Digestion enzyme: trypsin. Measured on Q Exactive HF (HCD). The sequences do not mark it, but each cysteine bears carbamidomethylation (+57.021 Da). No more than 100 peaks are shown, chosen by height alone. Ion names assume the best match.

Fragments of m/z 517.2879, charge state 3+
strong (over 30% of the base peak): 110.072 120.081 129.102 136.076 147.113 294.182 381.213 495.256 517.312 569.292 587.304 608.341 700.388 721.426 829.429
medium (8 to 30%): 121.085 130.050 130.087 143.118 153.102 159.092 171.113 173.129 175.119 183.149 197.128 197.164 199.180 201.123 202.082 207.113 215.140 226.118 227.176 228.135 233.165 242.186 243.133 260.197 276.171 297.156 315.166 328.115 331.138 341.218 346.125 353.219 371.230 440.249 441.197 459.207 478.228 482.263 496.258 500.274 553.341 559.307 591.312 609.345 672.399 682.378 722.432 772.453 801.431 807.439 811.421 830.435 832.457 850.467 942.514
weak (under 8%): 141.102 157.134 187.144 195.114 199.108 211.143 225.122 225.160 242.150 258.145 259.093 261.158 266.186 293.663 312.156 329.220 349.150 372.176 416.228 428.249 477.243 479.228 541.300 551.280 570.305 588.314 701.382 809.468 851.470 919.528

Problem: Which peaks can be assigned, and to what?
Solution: 147.113 -> y1 +K, 294.182 -> y2 +F, 381.213 -> y3 +S, 495.256 -> y4 +N, 608.341 -> y5 +L, 721.426 -> y6 +L, 850.467 -> y7 +E, 242.186 -> b2 +KL, 371.230 -> b3 +E, 500.274 -> b4 +E, 587.304 -> b5 +S, 700.388 -> b6 +L, 829.429 -> b7 +E, 942.514 -> b8 +L, 129.102 -> y1-H2O, 130.087 -> y1-NH3, 276.171 -> y2-H2O, 477.243 -> y4-H2O, 478.228 -> y4-NH3, 591.312 -> y5-NH3, 832.457 -> y7-H2O, 225.160 -> b2-NH3, 353.219 -> b3-H2O, 482.263 -> b4-H2O, 569.292 -> b5-H2O, 682.378 -> b6-H2O, 811.421 -> b7-H2O, 559.307 -> a5, 801.431 -> a7, 173.129 -> internal SL-CO, 199.180 -> internal LL-CO, 201.123 -> internal SL, 202.082 -> internal NS, 215.140 -> internal LE-CO, 225.122 -> internal LE-H2O, 227.176 -> internal LL, 228.135 -> internal LN, 243.133 -> internal LE, 259.093 -> internal EE, 297.156 -> internal LNS-H2O, 315.166 -> internal LNS, 328.115 -> internal EES-H2O, 331.138 -> internal NSF-H2O, 341.218 -> internal LLN, 346.125 -> internal EES, 349.150 -> internal NSF, 372.176 -> internal LEE, 428.249 -> internal LLNS, 459.207 -> internal LEES, 120.081 -> imm. F, 121.085 -> imm. F 13C, 479.228 -> y4-NH3 13C, 496.258 -> y4 13C, 609.345 -> y5 13C, 722.432 -> y6 13C, 830.435 -> b7 13C, 851.470 -> y7 13C

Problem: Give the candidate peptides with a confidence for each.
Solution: KLEESLELLNSFK (0.99)

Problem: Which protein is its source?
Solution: Sideroflexin-5 (sfxn-5, Q5FC79, Caenorhabditis elegans), residues 50 to 62.